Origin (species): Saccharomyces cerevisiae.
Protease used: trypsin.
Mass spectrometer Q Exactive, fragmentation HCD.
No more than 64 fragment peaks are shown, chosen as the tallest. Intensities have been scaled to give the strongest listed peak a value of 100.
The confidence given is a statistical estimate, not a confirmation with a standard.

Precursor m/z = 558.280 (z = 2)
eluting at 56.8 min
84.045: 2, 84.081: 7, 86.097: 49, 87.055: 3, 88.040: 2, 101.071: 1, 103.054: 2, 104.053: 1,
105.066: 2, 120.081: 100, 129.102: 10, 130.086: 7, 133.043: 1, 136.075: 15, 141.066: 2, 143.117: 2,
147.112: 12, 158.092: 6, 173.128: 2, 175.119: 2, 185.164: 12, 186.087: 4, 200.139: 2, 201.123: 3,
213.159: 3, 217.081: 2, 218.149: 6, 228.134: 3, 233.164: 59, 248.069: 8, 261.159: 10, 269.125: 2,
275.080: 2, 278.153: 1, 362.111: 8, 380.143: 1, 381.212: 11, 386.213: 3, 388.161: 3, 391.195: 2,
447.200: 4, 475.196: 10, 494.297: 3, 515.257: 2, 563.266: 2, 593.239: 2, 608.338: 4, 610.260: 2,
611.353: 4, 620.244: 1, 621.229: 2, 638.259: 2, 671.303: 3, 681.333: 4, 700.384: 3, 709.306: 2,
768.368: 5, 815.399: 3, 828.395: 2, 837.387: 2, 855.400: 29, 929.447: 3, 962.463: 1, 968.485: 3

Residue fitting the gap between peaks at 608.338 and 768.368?
A residue mass of 160.031, that of cysteine (C) with carbamidomethylation, matches the observed gap of 160.030.

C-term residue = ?
Residue: lysine (K).

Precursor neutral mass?
1114.545 Da, found by subtracting 1.00728 from the m/z and multiplying the difference by 2.

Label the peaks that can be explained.
147.11 y1 | 218.15 y2 | 381.21 y3 | 494.30 y4 | 608.34 y5 | 768.37 y6 | 855.40 y7 | 968.49 y8 | 261.16 b2 | 129.10 y1-H2O | 130.09 y1-NH3 | 200.14 y2-H2O | 201.12 y2-NH3 | 837.39 y7-H2O | 233.16 a2 | 228.13 internal NL | 248.07 internal SC(cam) | 275.08 internal C(cam)N | 362.11 internal SC(cam)N | 388.16 internal C(cam)NL | 391.20 internal NLY | 475.20 internal LSC(cam)N | 84.08 immonium K-NH3 | 86.10 immonium L/I | 87.06 immonium N | 120.08 immonium F | 133.04 immonium C(cam) | 136.08 immonium Y

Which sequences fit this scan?
FLSC(cam)NLYAK
Assignment confidence: 0.99

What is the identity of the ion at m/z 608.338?
m/z: 608.338 | Ion: y5 | Description: the last 5 residues (NLYAK), charge 1+